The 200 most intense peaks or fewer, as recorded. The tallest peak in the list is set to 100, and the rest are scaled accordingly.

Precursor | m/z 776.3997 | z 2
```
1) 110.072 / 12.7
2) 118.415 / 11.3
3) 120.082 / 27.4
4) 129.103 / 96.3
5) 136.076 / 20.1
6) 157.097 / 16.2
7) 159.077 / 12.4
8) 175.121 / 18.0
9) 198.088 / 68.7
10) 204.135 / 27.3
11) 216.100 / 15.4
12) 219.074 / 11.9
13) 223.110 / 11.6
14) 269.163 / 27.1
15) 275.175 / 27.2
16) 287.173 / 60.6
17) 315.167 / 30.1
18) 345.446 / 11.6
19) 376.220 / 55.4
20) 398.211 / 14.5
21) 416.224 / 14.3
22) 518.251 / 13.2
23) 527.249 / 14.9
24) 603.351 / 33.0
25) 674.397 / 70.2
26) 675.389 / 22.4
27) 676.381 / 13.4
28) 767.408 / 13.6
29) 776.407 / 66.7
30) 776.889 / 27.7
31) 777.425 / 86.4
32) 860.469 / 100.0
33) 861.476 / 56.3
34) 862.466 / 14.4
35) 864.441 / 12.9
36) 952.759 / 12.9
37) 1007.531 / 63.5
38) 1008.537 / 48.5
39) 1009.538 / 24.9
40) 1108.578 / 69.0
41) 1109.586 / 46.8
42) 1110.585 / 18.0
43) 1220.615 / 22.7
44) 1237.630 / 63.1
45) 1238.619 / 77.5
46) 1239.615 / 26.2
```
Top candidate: GTGVETFWANITAGK
Confidence: 99%
Molecular formula: C70H106N18O22 | Monoisotopic mass: 1550.7729 Da | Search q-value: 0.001 | Observed mass: 1550.785 Da
Peak labels: imm. F = 120.082, y1-H2O+ = 129.103, int(GV) = 157.097, b2+ = 159.077, b3-H2O+ = 198.088, y2+ = 204.135, b3+ = 216.100, y3+ = 275.175, a4+ = 287.173, b4+ = 315.167, y4+ = 376.220, b6-H2O+ = 527.249, y6+ = 603.351, y7+ = 674.397, y8+ = 860.469, y8+ 13C = 861.476, y9+ = 1007.531, y9+ 13C = 1008.537, y9+ 13C2 = 1009.538, y10+ = 1108.578, y10+ 13C = 1109.586, y10+ 13C2 = 1110.585, y11-NH3+ = 1220.615, y11+ = 1237.630

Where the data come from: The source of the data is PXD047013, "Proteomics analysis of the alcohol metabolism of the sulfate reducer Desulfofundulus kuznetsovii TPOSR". The sample comes from Desulfofundulus sp. TPOSR. Experimental condition: strain: TPOSR (DSM 110707); genome: GCF_011393055.1; material: cells; treatment: lactate (20 mM) as electron donor; time: mid-exponential phase. Protein cleavage by trypsin. Instrument: Orbitrap Exploris 480, HCD.